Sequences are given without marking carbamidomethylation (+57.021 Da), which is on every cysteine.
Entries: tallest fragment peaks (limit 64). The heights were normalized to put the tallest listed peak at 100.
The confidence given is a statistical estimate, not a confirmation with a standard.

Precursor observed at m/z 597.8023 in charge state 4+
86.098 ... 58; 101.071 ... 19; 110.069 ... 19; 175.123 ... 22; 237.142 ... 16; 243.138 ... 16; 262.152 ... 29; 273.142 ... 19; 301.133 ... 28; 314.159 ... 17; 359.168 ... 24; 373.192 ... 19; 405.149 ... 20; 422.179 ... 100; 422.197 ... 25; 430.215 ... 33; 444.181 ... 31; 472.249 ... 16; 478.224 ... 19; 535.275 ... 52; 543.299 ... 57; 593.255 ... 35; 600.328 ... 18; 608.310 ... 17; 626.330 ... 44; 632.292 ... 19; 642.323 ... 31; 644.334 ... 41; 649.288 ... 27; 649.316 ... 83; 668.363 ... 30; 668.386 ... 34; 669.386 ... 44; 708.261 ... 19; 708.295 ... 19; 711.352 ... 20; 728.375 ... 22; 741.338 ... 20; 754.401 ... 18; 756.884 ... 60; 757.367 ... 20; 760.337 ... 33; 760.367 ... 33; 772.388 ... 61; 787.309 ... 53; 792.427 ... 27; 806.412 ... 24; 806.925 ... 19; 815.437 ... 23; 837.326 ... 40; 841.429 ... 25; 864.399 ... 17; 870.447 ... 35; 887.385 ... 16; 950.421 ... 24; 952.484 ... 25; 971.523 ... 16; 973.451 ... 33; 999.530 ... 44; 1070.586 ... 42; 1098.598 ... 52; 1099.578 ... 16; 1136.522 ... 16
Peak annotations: {"immonium L/I": 86.098, "immonium Q": 101.071, "immonium H": 110.069, "y2": 262.152, "internal HY": 301.133, "b6-NH3^2+": 314.159, "b3": 359.168, "y3-NH3": 405.149, "y3": 422.179, "y7-NH3^2+": 430.215, "y4": 535.275, "b5": 543.299, "b6-H2O": 626.330, "y5-NH3": 632.292, "b6": 644.334, "y5": 649.316, "b13^2+": 728.375, "b14^2+": 756.884, "y6-NH3": 760.337, "b7": 772.388, "b15^2+": 806.412, "b16^2+": 870.447, "y9-NH3": 973.451, "b9": 999.530, "b10": 1098.598, "y10-NH3": 1136.522}
Proposed peptide: SRDALTQINVHYGGVQNLCSR
Reliability: 0.99
Close rivals: none in contention
Modifications: only the fixed ones
Elemental formula: C99H162N34O33S
Precursor mass error: +1.5 ppm
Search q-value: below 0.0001
Protein match: Plasma membrane calcium-transporting ATPase 4 (ATP2B4, P23634)
Position in protein: 37-57
Organism: Homo sapiens
Observed mass: 2387.180 Da

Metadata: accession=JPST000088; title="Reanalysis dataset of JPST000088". Taxon: Homo sapiens. enzyme=trypsin. The peptides were measured on TripleTOF 5600.